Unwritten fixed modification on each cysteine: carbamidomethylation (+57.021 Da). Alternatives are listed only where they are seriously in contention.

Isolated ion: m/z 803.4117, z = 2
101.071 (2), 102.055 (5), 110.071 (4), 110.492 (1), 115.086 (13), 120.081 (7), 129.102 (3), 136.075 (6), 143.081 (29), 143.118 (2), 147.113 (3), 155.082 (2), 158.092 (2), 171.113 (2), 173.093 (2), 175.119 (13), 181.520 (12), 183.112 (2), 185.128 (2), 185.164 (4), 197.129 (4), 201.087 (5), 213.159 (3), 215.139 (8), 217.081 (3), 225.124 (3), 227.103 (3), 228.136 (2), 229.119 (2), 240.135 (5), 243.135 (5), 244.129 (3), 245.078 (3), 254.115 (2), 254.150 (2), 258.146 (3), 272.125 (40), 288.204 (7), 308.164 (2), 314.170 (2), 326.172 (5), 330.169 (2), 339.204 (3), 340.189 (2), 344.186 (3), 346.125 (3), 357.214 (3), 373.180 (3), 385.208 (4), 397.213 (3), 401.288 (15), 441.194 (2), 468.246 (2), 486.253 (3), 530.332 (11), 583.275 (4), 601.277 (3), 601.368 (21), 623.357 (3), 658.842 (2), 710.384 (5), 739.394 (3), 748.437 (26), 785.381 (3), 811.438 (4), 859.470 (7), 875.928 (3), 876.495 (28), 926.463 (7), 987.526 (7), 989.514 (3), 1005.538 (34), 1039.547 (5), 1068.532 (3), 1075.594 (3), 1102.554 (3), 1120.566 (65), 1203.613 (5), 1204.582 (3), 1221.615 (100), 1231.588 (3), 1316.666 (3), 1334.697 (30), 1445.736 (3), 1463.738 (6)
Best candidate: AAELTDEQFAELLR [secure]
Modifications: none; Formula: C70H112N18O25; Mass error: +2.6 ppm; Share of listed intensity explained: 80%; Cleavages seen: 12 of 13; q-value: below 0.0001; Source protein: AMP-binding enzyme domain-containing protein (TGME49_310080, A0A125YRV0); Location: 702-715; Species: Toxoplasma gondii
Annotated peaks:
1221.615,y10+
1120.566,y9+
272.125,b3+
1005.538,y8+
1334.697,y11+
143.081,b2+
876.495,y7+
748.437,y6+
601.368,y5+
401.288,y3+
175.119,y1+
115.086,a2+
530.332,y4+
215.139,internal-LT
288.204,y2+
859.470,y7-NH3+
987.526,y8-H2O+
120.081,immonium F
1463.738,y12+
201.087,internal-AE
1203.613,y10-H2O+
243.135,internal-EL
102.055,immonium E
385.208,b4+
197.129,internal-LT-H2O
583.275,b6-H2O+
244.129,a3+
357.214,a4+
1445.736,y12-H2O+
486.253,b5+
1102.554,y9-H2O+
1204.582,y10-NH3+
217.081,internal-TD
346.125,internal-TDE
225.124,internal-EL-H2O
245.078,internal-DE
173.093,internal-AE-CO
314.170,internal-AEL
468.246,b5-H2O+
658.842,y11-H2O++
101.071,immonium Q
330.169,internal-LTD
254.115,b3-H2O+
158.092,y1-NH3+
Further peaks fit a co-eluting peptide: ASVLVAVHPSNMYLDTSFSTLR (3+, m/z 803.41): b3+ 258.146, y5+ 623.357, y6+ 710.384, y8+ 926.463, y9+ 1039.547, b11+ 1075.594

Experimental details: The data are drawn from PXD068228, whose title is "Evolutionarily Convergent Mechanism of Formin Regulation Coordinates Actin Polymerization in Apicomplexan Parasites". This sample is of Toxoplasma gondii ME49 origin. Conditions of this sample: strain: ME49; extract: in-gel tryptic digest. Digest: trypsin. Acquisition was done on Orbitrap Eclipse.